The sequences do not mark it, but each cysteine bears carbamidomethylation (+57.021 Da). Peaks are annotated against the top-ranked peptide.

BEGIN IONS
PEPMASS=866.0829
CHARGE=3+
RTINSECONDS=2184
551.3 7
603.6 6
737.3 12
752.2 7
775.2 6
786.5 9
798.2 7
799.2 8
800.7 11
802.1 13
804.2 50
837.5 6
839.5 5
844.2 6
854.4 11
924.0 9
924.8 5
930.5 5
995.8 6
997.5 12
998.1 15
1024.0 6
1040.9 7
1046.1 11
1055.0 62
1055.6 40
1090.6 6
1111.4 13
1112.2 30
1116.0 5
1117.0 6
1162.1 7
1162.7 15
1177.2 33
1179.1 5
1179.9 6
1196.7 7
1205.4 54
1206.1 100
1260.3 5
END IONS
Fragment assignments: 551.3 = y5, 737.3 = y6, 802.1 = y14++, 924.0 = y16++, 997.5 = y17++, 1055.0 = y18++, 1111.4 = y19++, 1162.1 = y20++, 775.2 = y20+++, 1205.4 = y21++, 804.2 = y21+++, 930.5 = b17++, 1177.2 = b21++, 1046.1 = y18-H2O++, 1196.7 = y21-H2O++
Call: SVSTIDFEDVKDGSS(fo)YTWAVHPK, long shot; or SVSTIDFEDVKDGS(fo)SYTWAVHPK, long shot; or SVSTIDFEDVKDGSSYT(fo)WAVHPK, long shot
Positional isomers that this scan does not fully resolve.
Protein's organism: Trichococcus patagoniensis
Precursor neutral mass: 2595.227 Da

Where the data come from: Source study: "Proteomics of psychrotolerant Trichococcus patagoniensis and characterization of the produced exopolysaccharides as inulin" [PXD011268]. The sample was taken from Trichococcus patagoniensis. Experimental condition: strain: DSM 18806T; material: cells; treatment: growth at 30 °C; extract: French press lysate, in-gel tryptic digest; fraction: gel slice a. The digestion used trypsin. These are CID spectra acquired on LTQ Orbitrap. Low-resolution MS/MS; allow 0.5 m/z on fragment masses.